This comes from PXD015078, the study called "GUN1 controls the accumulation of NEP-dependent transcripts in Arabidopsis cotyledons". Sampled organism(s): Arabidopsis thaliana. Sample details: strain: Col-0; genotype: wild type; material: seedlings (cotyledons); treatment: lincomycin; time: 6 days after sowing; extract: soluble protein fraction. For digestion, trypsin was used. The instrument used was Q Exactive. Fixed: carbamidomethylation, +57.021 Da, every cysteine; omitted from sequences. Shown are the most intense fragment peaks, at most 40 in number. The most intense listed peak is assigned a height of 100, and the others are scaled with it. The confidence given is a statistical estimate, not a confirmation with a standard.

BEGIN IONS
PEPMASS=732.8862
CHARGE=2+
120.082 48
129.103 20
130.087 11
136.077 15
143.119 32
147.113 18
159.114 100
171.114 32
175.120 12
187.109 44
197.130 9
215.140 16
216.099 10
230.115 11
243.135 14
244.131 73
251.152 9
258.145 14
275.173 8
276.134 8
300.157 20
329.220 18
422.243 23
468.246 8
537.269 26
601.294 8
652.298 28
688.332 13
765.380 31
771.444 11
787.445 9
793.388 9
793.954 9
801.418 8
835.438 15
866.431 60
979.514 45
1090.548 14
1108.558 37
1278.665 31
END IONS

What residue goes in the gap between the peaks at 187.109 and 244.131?
Gap 57.022: glycine (G), residue mass 57.021.

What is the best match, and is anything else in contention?
SVGLELTLDDFQK (prob. 99%)

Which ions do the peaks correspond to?
120.082 (imm(F)) | 129.103 (y1-H2O) | 130.087 (y1-NH3) | 143.119 (int(GL-CO)) | 147.113 (y1) | 159.114 (a2) | 171.114 (int(GL)) | 187.109 (b2) | 197.130 (int(LT-H2O)) | 215.140 (int(LT)) | 243.135 (int(LE)) | 244.131 (b3) | 258.145 (y2-NH3) | 275.173 (y2) | 276.134 (int(FQ)) | 300.157 (int(GLE)) | 422.243 (y3) | 468.246 (b5-H2O) | 537.269 (y4) | 652.298 (y5) | 765.380 (y6) | 866.431 (y7) | 979.514 (y8) | 1090.548 (y9-H2O) | 1108.558 (y9) | 1278.665 (y11)

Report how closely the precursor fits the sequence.
Since the calculated m/z is 732.8827, the error works out to +4.8 ppm.

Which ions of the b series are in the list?
b2 and b3.

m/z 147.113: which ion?
The annotation at m/z 147.113 is y1, which stands for the last residue (K), charge 1+.